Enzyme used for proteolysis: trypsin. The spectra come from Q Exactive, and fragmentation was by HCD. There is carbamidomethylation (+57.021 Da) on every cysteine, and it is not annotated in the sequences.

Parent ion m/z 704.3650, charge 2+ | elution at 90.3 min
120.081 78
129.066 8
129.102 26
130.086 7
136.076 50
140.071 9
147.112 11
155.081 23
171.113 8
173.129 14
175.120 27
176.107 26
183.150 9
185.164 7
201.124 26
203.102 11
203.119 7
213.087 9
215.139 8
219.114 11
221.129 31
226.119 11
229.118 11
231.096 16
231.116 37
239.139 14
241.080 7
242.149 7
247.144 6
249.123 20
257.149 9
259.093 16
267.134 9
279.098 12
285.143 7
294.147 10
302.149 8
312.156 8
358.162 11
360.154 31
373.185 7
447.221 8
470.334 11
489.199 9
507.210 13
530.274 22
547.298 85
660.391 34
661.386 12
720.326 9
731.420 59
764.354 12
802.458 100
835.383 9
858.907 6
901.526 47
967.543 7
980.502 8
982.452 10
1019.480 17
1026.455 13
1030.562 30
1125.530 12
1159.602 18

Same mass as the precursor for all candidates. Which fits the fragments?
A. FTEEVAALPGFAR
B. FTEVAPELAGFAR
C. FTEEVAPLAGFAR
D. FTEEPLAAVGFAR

A, namely FTEEVAALPGFAR.

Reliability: almost certain, 99%
Fragment ions:
120.08  immonium F
155.08  int PG
171.11  int VA
175.12  y(1)
201.12  int EV-CO
203.10  int TE-CO
213.09  int TE-H2O
219.11  int FA
221.13  a(2)
229.12  int EV
231.10  int TE
231.12  b(2)-H2O
241.08  int EE-H2O
242.15  int VAA
249.12  b(2)
259.09  int EE
302.15  int PGF
358.16  int EEV
360.15  b(3)-H2O
373.19  int PGFA
489.20  b(4)-H2O
507.21  b(4)
530.27  y(5)-NH3
547.30  y(5)
660.39  y(6)
731.42  y(7)
802.46  y(8)
901.53  y(9)
1030.56  y(10)
1159.60  y(11)